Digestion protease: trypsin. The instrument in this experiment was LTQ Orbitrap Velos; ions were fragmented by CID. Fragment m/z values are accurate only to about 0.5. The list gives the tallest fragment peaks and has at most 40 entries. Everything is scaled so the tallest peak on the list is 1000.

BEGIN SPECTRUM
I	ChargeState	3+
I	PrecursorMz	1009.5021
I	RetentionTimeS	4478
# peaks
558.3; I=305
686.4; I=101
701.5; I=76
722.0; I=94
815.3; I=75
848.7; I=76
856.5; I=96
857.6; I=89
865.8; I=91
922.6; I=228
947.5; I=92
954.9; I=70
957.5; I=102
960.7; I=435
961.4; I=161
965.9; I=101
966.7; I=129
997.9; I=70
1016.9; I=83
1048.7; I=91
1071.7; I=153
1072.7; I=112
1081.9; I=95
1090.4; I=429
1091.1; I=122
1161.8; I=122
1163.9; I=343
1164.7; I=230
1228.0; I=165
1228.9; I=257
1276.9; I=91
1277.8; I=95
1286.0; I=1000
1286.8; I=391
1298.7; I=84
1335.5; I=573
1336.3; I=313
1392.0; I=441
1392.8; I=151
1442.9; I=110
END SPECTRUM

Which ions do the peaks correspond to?
558.3 = y5, 686.4 = y6, 701.5 = b6, 722.0 = y15^2+, 815.3 = y16^2+, 856.5 = y8, 865.8 = y17^2+, 922.6 = y18^2+, 957.5 = y9, 960.7 = y27^3+, 965.9 = y19^2+, 1016.9 = y20^2+, 1071.7 = y10, 1072.7 = y10 M+1, 1090.4 = y21^2+, 1163.9 = y22^2+, 1228.0 = y23^2+, 1286.0 = y24^2+, 1298.7 = y13, 1335.5 = y25^2+, 1392.0 = y26^2+, 1442.9 = y15

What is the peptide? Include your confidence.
{"FPLVDEFFTSNTWGSGGLNTGLKPQEGK": "99%"}

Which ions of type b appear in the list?
b6.

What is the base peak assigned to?
m/z 1286.0: y24^2+, the last 24 residues (DEFFTSNTWGSGGLNTGLKPQEGK), charge 2+.

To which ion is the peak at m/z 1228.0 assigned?
m/z 1228.0 is y23^2+: the last 23 residues (EFFTSNTWGSGGLNTGLKPQEGK), charge 2+.